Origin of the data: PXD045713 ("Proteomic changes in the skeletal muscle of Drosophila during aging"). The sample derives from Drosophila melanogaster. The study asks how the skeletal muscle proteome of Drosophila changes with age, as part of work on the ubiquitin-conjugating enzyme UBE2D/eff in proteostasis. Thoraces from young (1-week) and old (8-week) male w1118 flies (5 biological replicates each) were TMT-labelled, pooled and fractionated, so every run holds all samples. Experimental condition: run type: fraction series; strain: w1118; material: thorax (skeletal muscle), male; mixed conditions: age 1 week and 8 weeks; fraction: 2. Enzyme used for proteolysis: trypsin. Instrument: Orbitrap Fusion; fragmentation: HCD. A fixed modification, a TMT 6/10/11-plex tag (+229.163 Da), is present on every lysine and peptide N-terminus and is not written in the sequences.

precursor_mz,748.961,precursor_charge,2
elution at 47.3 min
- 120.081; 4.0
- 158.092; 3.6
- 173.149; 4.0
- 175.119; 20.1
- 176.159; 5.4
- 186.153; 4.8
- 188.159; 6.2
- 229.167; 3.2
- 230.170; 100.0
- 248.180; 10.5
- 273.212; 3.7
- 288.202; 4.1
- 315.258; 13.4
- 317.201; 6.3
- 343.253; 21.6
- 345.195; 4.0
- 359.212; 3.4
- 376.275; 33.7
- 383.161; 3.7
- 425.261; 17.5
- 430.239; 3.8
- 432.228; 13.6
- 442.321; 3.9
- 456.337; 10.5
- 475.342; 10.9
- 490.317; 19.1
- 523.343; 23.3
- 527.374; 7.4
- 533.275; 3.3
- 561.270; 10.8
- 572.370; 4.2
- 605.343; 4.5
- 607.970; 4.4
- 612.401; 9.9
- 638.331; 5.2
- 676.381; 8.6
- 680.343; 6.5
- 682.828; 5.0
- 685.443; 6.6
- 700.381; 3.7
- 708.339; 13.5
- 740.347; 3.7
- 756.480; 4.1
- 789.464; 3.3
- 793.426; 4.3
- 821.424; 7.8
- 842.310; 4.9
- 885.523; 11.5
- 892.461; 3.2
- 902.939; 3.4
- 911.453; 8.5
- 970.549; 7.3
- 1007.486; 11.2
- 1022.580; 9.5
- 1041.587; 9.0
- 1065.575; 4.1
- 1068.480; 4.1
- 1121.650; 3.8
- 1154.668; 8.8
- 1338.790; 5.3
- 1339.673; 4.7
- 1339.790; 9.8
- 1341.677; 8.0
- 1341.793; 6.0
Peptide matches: {"ILAGTAEHVK": 0.99}
Calculated monoisotopic mass: 1495.9128 Da; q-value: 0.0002; Observed mass: 1495.907 Da; Residues whose order the peaks leave open: G4-T5
Labelled peaks: cleaved tag (230.170); a1 (315.258); b1 (343.253); y1 (376.275); b2 (456.337); y2 (475.342); b3 (527.374); y3 (612.401); b5 (685.443); b6 (756.480); b7 (885.523); y7 (970.549); b8 (1022.580); y8 (1041.587); b9 (1121.650); y9 (1154.668)